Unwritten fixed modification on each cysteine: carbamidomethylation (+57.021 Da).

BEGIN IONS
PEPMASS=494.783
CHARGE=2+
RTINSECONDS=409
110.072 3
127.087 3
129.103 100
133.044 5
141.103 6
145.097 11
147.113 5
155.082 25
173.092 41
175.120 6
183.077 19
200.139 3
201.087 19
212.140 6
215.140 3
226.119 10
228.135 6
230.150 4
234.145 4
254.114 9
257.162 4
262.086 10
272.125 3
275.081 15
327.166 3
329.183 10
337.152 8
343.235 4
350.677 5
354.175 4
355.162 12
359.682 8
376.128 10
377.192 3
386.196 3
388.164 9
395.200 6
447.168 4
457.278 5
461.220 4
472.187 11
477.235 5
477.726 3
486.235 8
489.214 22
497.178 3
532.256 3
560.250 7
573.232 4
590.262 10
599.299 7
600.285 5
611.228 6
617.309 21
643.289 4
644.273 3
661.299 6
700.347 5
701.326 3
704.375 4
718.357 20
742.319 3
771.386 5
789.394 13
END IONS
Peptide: unidentified
Precursor neutral mass: 987.551 Da

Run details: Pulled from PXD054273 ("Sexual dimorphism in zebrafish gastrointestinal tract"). Derived from Danio rerio. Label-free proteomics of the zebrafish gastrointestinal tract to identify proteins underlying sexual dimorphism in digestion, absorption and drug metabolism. The sample: material: gastrointestinal tract. The peptides result from digestion with trypsin. Recorded with HCD fragmentation (instrument: Q Exactive HF).